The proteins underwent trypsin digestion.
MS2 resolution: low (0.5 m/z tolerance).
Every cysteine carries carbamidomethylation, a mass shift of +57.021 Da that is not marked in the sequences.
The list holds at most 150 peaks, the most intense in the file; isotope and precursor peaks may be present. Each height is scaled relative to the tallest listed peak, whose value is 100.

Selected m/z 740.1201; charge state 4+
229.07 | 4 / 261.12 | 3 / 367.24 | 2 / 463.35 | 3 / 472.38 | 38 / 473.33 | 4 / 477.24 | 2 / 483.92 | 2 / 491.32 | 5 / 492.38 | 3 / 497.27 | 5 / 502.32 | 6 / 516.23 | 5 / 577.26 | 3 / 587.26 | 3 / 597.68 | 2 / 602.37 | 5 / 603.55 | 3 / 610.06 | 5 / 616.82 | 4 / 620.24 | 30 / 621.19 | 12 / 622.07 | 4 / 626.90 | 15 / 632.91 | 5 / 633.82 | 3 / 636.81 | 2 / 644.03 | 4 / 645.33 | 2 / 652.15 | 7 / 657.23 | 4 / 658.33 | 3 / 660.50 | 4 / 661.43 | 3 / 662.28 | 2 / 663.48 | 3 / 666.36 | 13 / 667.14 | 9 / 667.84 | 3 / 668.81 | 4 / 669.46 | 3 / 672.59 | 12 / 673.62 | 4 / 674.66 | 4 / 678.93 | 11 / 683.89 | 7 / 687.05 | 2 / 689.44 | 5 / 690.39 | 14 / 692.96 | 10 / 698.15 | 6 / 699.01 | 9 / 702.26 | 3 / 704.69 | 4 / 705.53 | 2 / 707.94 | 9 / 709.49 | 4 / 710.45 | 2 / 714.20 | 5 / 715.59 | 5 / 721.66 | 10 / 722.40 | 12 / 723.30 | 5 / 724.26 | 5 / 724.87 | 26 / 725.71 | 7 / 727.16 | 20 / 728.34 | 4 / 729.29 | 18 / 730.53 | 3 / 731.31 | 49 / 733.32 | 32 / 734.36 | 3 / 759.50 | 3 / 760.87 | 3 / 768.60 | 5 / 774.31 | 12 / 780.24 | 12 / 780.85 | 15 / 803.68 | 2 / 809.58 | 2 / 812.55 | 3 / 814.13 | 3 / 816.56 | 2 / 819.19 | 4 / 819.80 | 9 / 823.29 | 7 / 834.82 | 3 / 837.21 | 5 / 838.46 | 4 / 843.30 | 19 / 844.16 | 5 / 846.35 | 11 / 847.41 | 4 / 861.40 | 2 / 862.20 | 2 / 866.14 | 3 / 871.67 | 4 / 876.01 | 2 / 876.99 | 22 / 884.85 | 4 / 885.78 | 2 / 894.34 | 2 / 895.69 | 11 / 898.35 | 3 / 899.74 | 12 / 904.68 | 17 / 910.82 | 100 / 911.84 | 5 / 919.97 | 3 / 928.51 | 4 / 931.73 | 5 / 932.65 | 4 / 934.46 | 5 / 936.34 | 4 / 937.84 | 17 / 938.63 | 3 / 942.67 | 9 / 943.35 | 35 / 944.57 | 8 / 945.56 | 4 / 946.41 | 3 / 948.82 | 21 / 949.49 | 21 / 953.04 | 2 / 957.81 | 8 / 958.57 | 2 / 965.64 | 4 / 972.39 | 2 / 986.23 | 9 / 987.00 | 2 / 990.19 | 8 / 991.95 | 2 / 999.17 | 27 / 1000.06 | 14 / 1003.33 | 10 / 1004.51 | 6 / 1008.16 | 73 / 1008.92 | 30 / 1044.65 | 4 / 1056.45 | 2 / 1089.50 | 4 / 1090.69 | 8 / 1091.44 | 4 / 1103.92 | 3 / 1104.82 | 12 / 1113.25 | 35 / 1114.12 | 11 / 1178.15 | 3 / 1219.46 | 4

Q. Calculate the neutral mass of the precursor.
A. With 1.00728 as the proton mass, (m/z − 1.00728) × 4 = 2956.451 Da.

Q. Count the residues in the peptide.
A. 26 residues.

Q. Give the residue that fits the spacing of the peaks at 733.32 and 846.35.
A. The spacing comes out at 113.03. That corresponds to leucine or isoleucine (L/I), residue mass 113.08.

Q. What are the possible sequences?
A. IDTTATLENEKRPEAEDTPLLEQTDK [almost certain, 99%]

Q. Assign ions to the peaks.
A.
229.07  b2
472.38  y8 2+
502.32  b5
620.24  y5
621.19  y5 M+1
672.59  b18 3+
733.32  y6
734.36  y6 M+1
843.30  y22 3+
846.35  y7
847.41  y7 M+1
876.99  y23 3+
899.74  b24 3+ or b16 2+
910.82  y24 3+
943.35  y8
957.81  b17 2+
999.17  b18-H2O 2+
1008.16  b18 2+
1113.25  b20 2+

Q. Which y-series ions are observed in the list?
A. y5, y6, y7, y8, y22, y23 and y24.

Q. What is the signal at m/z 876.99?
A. The peak at m/z 876.99 is the ion y23 3+, which here means the last 23 residues (TATLENEKRPEAEDTPLLEQTDK), charge 3+.